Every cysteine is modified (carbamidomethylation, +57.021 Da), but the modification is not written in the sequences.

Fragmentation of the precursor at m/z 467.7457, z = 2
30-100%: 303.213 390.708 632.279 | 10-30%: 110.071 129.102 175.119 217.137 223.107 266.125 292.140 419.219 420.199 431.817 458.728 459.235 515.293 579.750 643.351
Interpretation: PGHQPDKR (almost certain)
Modifications: none
Chemical formula: C39H63N15O12
Matched intensity: 82%
Observed mass: 933.477 Da
Cleavage: one end was not made by the enzyme
Stretches of unproven order: P5-D6
Fragment annotation: 110.071 Imm-H, 175.119 y(1), 266.125 internal-HQ, 292.140 b(3), 303.213 y(2), 390.708 y(6)++, 419.219 y(7)++, 420.199 b(4), 459.235 prec-NH3++, 515.293 y(4), 632.279 b(6), 643.351 y(5)

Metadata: Sample details: material: biological traces on historical clothing; extract: SDS-PAGE single band, trypsin digest. Proteins were digested with trypsin. The experiment used Orbitrap Astral as its mass spectrometer.